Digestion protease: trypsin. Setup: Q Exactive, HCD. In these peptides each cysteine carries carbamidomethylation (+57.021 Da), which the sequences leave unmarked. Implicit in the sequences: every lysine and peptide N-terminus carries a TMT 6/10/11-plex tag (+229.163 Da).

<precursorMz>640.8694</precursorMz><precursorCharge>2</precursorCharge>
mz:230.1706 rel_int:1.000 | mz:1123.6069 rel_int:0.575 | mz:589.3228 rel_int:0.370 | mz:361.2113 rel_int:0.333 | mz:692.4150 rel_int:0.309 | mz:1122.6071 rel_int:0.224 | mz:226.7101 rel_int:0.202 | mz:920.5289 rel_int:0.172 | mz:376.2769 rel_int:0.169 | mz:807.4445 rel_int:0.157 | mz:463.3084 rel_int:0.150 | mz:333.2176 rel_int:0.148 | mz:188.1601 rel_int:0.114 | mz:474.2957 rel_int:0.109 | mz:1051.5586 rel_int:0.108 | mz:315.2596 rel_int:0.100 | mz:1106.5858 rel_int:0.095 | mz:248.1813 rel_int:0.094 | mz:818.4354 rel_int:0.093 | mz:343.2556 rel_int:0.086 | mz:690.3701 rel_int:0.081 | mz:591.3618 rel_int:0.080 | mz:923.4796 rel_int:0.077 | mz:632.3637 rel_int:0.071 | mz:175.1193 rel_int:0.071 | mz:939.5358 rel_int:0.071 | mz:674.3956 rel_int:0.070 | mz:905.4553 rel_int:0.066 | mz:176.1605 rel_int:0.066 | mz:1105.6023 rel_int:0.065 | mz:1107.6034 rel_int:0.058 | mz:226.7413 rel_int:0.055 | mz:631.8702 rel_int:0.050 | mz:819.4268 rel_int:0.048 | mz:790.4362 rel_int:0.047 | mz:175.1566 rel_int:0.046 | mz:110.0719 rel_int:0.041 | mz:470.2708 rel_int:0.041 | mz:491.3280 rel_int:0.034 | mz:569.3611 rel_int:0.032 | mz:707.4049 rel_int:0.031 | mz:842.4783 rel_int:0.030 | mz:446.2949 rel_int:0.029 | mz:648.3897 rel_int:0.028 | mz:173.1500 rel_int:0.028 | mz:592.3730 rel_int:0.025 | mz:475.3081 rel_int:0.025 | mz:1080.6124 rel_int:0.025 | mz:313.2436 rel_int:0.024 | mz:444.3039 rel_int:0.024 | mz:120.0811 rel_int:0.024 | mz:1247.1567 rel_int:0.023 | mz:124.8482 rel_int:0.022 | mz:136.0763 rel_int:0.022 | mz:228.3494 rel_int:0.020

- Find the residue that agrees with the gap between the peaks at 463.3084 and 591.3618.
  The distance between the peaks is 128.0534, which fits the residue mass of glutamine (Q), 128.0586.

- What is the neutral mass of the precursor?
  A neutral mass of 1279.724 Da follows from (m/z − 1.00728) × 2.

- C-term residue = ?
  Lysine, symbol K.

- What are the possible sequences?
  MIDTQSK
Estimated confidence: 0.90

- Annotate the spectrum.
  230.1706 → intact tag
333.2176 → a1
361.2113 → b1
376.2769 → y1
463.3084 → y2
474.2957 → b2
589.3228 → b3
591.3618 → y3
592.3730 → y3 isotope
674.3956 → y4-H2O
690.3701 → b4
692.4150 → y4
790.4362 → a5
807.4445 → y5
818.4354 → b5
819.4268 → b5 isotope
905.4553 → b6
920.5289 → y6

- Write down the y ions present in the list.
  y1, y2, y3, y4, y5 and y6.

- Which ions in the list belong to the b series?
  b1, b2, b3, b4, b5 and b6.

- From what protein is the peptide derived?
  Calmodulin-like protein 12 (CML12, P25071), residues 256 to 262 (other genes whose proteins hold it: 5).

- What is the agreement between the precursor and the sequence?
  Expected m/z 640.8679; deviation +2.4 ppm.